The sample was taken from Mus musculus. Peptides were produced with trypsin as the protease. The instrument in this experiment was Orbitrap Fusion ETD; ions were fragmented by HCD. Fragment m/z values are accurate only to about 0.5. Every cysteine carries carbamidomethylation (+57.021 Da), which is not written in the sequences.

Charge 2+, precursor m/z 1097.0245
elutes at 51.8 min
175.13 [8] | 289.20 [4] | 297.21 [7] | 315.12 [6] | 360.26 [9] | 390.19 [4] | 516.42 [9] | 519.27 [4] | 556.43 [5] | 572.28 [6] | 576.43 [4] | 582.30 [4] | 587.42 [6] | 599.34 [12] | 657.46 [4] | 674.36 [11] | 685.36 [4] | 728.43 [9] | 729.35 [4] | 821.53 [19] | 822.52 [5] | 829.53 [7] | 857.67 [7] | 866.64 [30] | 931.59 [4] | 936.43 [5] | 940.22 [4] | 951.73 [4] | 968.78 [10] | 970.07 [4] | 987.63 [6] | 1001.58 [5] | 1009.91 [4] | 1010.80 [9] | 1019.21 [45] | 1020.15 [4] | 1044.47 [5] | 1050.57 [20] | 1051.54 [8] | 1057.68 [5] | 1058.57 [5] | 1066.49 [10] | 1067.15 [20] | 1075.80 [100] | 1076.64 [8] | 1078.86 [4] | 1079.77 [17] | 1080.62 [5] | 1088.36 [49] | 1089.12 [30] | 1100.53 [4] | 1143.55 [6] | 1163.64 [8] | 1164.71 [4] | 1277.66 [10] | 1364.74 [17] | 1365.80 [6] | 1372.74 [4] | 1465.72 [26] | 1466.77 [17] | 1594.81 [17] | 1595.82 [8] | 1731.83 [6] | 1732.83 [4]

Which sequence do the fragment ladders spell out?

The precursor's neutral mass is 2192.034 Da, given m/z 1097.0245 and charge 2+.

y series from the C-terminal end, starting value H2O + H+ (19.018):
y1 175.13: +156.11 = R
y2 289.20: +114.07 = N
y3 360.26: +71.06 = A
y? 516.42: +156.16 = tentatively R, or G + V, order unknown
y? 587.42: +71.00 = A
y? 674.36: +86.94 = S
y? 821.53: +147.17 = F
y? 936.43: +114.90 = D
y? 1050.57: +114.14 = N
y? 1163.64: +113.07 = L/I
y? 1277.66: +114.02 = N
y? 1364.74: +87.08 = S
y? 1465.72: +100.98 = T
y? 1594.81: +129.09 = E
y? 1731.83: +137.02 = H
From: last y ion; to: whole peptide (MH+); difference: 461.21 = a gap (residues unknown)

With a proton (1.007) as the starting point, the b ladder from the N-terminus reads:
b? 315.12: +314.11 = tentatively K/Q + W, order unknown
b? 599.34: +284.22 = tentatively F + H, or H + M(+15.99), or K/Q + R, order unknown
b? 728.43: +129.09 = E
b? 829.53: +101.10 = T
b? 1143.55: +314.02 = tentatively K/Q + W, order unknown
b? 1372.74: +229.19 = tentatively D + N, or K/Q + T, order unknown

Given the precursor mass, the b ion at 315.12 and the y ion at 1731.83 break bonds that are 147.10 apart: F

Combined: (314.11 Da)FHETSNLNDFSA(156.16 Da)ANR. These steps give only the mass of each gap. L stands for leucine or isoleucine, which have the same mass.

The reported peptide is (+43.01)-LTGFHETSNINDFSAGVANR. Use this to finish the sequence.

(+43.01)-LTG weighs 314.159, for the gap of 314.11.
GV weighs 156.090, for the gap of 156.16.
Whole peptide: calculated 2192.025 Da, measured 2192.034.

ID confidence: fairly confident, 85%
Peak labels:
ion	m/z
y1	175.13
y2	289.20
b3-18	297.21
b3	315.12
y3	360.26
y5	516.42
y6	587.42
b5	599.34
y7-17	657.46
y7	674.36
b6	728.43
b6 13C	729.35
y8	821.53
y8 13C	822.52
b7	829.53
y16^2	866.64
y9	936.43
y17^2	940.22
y18^2	968.78
y19^2	1019.21
y10	1050.57
y10 13C	1051.54
precursor-18^2	1088.36
b10	1143.55
y11	1163.64
y11 13C	1164.71
y12	1277.66
y13	1364.74
y13 13C	1365.80
b12	1372.74
y14	1465.72
y14 13C	1466.77
y15	1594.81
y15 13C	1595.82
y16	1731.83
y16 13C	1732.83